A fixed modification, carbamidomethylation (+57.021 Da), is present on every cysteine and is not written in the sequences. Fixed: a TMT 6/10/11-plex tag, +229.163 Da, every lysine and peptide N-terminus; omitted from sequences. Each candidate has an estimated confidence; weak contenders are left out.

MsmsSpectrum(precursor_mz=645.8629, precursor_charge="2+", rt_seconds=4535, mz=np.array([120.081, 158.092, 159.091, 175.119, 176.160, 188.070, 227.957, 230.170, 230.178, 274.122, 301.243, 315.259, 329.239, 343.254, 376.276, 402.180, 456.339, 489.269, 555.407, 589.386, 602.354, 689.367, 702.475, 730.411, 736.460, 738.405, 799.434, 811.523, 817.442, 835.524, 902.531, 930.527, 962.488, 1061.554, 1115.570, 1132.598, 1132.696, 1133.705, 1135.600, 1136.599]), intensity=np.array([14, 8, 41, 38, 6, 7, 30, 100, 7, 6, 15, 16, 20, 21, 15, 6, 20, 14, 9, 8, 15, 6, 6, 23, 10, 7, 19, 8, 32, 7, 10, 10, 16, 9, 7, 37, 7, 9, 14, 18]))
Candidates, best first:
  VCLQSLWR (99%)
Elemental formula: C55[13C]4H96N15[15N]O14S | Calculated mass: 1289.7117 Da | Precursor error: -0.4 ppm | Matched intensity: 55% | Cleavages seen: 7 of 7 | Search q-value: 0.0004 | From protein: Eukaryotic translation initiation factor 3 subunit M (eIF3m, Q7JVI3) | Position in protein: 103-110 | Species: Drosophila melanogaster | Precursor neutral mass: 1289.711 Da | Residues whose order the peaks leave open: none
Peak labels: 158.092 [y1-17]; 159.091 [imm(W)]; 175.119 [y1]; 230.170 [whole tag]; 301.243 [a1]; 329.239 [b1]; 402.180 [int(CLQ)]; 489.269 [b2]; 602.354 [b3]; 689.367 [y5]; 730.411 [b4]; 799.434 [b5-18]; 817.442 [b5]; 902.531 [a6]; 930.527 [b6]; 962.488 [y7]

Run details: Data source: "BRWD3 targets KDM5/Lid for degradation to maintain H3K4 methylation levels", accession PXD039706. Biological source: Drosophila melanogaster. Experimental condition: material: embryos; time: 18-24 h after egg laying; extract: anti-HA immunoprecipitation; mixed conditions: BRWD3-HA IP and Oregon-R control IP, 3 replicates each. The peptides come from proteins digested with trypsin. Note that the data were acquired on Orbitrap Fusion with HCD fragmentation.